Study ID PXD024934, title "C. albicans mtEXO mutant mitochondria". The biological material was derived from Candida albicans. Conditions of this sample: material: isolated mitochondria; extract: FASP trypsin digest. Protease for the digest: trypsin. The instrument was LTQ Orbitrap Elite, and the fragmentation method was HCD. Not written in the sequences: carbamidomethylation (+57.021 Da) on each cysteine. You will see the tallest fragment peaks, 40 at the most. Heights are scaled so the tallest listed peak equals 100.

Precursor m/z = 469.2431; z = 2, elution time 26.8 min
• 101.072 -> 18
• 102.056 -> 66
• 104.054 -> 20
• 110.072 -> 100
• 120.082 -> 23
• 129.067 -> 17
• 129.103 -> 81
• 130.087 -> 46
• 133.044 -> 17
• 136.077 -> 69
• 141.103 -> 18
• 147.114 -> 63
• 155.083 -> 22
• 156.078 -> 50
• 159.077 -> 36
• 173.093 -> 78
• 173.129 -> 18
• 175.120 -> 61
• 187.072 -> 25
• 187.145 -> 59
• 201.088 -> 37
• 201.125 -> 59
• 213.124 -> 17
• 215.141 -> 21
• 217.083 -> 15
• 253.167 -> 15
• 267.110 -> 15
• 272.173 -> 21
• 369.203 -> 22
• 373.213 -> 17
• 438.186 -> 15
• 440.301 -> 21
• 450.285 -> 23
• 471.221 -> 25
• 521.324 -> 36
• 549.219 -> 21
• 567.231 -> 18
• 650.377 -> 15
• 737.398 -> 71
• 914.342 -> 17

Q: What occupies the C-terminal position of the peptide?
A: Arginine, symbol R.

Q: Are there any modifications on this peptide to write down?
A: The answer is no.

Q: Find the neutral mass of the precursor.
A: 936.472 Da = 2 × (m/z − 1.00728).

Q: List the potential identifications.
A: {"AESEAFKR": 0.95}

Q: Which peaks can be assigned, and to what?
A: 175.120 y1, 450.285 y3, 521.324 y4, 737.398 y6, 369.203 y6(2+), 201.088 b2, 173.093 a2, 102.056 imm. E, 120.082 imm. F

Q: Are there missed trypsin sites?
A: Yes: after K7 (1 in all).

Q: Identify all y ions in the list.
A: y1, y3, y4 and y6.

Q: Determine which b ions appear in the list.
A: b2.